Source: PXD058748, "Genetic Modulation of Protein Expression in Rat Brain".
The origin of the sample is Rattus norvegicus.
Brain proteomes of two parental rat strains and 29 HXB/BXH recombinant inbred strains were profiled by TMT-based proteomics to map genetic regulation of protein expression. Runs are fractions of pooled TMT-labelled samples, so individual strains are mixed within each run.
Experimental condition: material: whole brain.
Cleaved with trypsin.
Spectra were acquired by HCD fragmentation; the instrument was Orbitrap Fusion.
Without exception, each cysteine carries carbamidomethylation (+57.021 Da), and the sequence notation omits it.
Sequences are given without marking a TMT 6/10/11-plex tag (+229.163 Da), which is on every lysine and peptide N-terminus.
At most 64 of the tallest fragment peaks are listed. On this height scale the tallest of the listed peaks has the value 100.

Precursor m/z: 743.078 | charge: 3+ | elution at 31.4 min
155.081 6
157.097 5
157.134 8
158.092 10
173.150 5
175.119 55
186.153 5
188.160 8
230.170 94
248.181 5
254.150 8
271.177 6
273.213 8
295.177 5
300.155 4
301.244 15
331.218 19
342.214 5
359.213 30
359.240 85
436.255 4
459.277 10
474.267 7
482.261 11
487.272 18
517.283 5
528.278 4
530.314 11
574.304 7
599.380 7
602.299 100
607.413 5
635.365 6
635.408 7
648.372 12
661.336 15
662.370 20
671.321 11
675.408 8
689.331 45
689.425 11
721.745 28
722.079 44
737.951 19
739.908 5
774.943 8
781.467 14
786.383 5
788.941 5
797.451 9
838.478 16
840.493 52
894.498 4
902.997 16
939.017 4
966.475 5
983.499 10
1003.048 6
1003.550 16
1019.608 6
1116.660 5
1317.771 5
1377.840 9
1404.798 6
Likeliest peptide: EQDSPPM(ox)KPGVLDAIR
Confidence: 99%
Close rivals: n/a
Share of listed intensity explained: 70% | Bond coverage: 10 of 15 | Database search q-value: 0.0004 | Protein: Reticulon-1 (Rtn1, Q64548) | Taxon: Rattus norvegicus | Precursor neutral mass: 2226.212 Da | Residues the ladder does not order: P6-M7, P9-L12, A14-I15
Ions assigned: 155.081: int PG; 157.097: int GV; 158.092: y1-NH3+; 175.119: y1+; 230.170: cleaved tag; 254.150: int PGV; 271.177: y2-NH3+; 300.155: int LDA; 331.218: a1+; 342.214: y3-NH3+; 359.213: b1+; 359.240: y3+; 459.277: a2+; 474.267: y4+; 482.261: int PGVLD; 487.272: b2+; 574.304: a3+; 599.380: y9++; 602.299: b3+; 661.336: a4+; 671.321: b4-H2O+; 689.331: b4+; 721.745: prec-CH4SO+++; 722.079: prec-CH4SO+++ isotope; 786.383: b5+; 840.493: y8+; 966.475: b7-CH4SO+; 1377.840: y11-CH4SO+